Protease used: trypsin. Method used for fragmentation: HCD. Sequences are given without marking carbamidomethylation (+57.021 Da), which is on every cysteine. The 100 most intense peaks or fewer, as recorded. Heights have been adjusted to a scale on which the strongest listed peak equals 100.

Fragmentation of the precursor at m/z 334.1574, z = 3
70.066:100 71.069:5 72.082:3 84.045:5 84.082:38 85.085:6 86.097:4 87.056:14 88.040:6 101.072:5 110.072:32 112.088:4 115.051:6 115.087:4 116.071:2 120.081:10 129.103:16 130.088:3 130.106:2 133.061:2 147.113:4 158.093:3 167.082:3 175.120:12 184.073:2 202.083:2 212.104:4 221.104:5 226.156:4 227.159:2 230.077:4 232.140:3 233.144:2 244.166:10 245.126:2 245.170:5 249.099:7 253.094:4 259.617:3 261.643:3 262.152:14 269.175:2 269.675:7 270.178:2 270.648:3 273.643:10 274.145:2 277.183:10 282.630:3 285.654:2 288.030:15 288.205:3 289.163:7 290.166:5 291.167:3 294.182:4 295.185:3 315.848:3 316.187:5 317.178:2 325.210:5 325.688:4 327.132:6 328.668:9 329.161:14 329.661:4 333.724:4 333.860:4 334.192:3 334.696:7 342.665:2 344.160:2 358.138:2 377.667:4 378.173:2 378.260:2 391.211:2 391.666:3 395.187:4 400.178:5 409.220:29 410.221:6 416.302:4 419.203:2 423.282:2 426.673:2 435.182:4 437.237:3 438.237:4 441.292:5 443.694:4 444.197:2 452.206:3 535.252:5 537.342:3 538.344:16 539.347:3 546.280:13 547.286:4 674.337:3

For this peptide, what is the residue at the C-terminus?
Residue: arginine (R).

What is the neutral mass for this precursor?
999.450 Da, the result of (m/z minus 1.00728) times 3.

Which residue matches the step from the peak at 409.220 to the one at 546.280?
Delta = 137.060; match: histidine (H) (residue mass 137.059).

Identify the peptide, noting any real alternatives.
{"PNDQHFSR": 0.99}

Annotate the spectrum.
70.07 imm P, 71.07 imm P M+1, 84.05 imm Q-NH3, 87.06 imm N, 88.04 imm D, 101.07 imm Q, 110.07 imm H, 112.09 imm R-NH3, 120.08 imm F, 158.09 y1-NH3, 175.12 y1, 202.08 internal ND-CO, 212.10 b2, 230.08 internal ND, 245.13 y2-NH3, 262.15 y2, 273.64 y4(2+), 274.15 y4(2+) M+1, 327.13 b3, 328.67 y5-H2O(2+), 329.16 y5-NH3(2+), 329.66 y5-NH3(2+) M+1, 358.14 internal NDQ, 391.21 y3-H2O, 395.19 y6(2+), 409.22 y3, 410.22 y3 M+1, 443.69 y7-NH3(2+), 444.20 y7-NH3(2+) M+1, 452.21 y7(2+), 546.28 y4, 547.29 y4 M+1, 674.34 y5

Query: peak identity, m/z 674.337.
Identity of m/z 674.337: y5 - the last 5 residues (QHFSR), charge 1+.

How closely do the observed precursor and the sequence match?
The computed m/z is 334.1580; the error is therefore -1.9 ppm.

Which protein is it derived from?
Cation-independent mannose-6-phosphate receptor (IGF2R, P11717), residues 2198 to 2205.